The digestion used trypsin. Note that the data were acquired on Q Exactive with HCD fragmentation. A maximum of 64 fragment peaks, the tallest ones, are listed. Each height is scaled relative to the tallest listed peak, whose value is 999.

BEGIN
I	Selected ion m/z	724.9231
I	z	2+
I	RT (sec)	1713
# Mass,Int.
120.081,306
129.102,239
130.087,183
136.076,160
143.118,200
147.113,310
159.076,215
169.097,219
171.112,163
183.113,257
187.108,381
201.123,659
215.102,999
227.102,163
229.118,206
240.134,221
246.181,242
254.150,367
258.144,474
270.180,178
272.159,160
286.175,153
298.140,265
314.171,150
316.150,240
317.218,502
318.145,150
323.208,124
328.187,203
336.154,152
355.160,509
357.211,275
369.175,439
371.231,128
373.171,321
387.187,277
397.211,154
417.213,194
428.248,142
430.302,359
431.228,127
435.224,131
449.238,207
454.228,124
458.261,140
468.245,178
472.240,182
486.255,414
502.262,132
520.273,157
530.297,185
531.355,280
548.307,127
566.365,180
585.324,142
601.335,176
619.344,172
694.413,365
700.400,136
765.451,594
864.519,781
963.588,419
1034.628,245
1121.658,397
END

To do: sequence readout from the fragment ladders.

Precursor m/z 724.9231 at 2+ works out to 1447.832 Da neutral mass.

y series, read from the C-terminus, starting from water plus a proton (19.018):
y1 147.113: +128.095 = K
y2 246.181: +99.068 = V
y3 317.218: +71.037 = A
y4 430.302: +113.084 = L/I
y5 531.355: +101.053 = T
y6 694.413: +163.058 = Y
y7 765.451: +71.038 = A
y8 864.519: +99.068 = V
y9 963.588: +99.069 = V
y10 1034.628: +71.040 = A
y11 1121.658: +87.030 = S
Whole peptide (MH+) minus the last y ion: 327.18 = a gap that this step does not resolve

From a start of one proton (1.007), the b ions read from the N-terminal end:
b2 215.102: +214.095 = possibly D + V (order not shown)
b3 328.187: +113.085 = L/I
b5 486.255: +158.068 = possibly A + S, or G + T (order not shown)
b6 585.324: +99.069 = V

These steps get as far as <gap 214.095>LSAVVAYTLAVK, leaving the gaps open. Each L may be isoleucine.

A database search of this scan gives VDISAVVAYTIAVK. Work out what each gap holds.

Gap 214.095 -> VD (214.095)
Calculated mass 1447.829 Da; observed 1447.832 Da.

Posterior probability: 0.99
Fragment assignments: 147.113 -> y1 | 246.181 -> y2 | 317.218 -> y3 | 430.302 -> y4 | 531.355 -> y5 | 694.413 -> y6 | 765.451 -> y7 | 864.519 -> y8 | 963.588 -> y9 | 1034.628 -> y10 | 1121.658 -> y11 | 215.102 -> b2 | 328.187 -> b3 | 486.255 -> b5 | 585.324 -> b6 | 129.102 -> y1-H2O | 130.087 -> y1-NH3 | 397.211 -> b4-H2O | 468.245 -> b5-H2O | 187.108 -> a2 | 458.261 -> a5 | 143.118 -> int. AV-CO | 159.076 -> int. SA | 171.112 -> int. AV | 183.113 -> int. IS-H2O | 201.123 -> int. IS | 229.118 -> int. DI | 240.134 -> int. SAV-H2O | 254.150 -> int. ISA-H2O | 258.144 -> int. SAV | 270.180 -> int. AVV | 272.159 -> int. ISA | 286.175 -> int. TIA | 298.140 -> int. DIS-H2O | 316.150 -> int. DIS | 318.145 -> int. AYT-H2O | 336.154 -> int. AYT | 357.211 -> int. SAVV | 371.231 -> int. ISAV | 387.187 -> int. DISA | 435.224 -> int. VAYT | 449.238 -> int. AYTI | 136.076 -> imm(Y)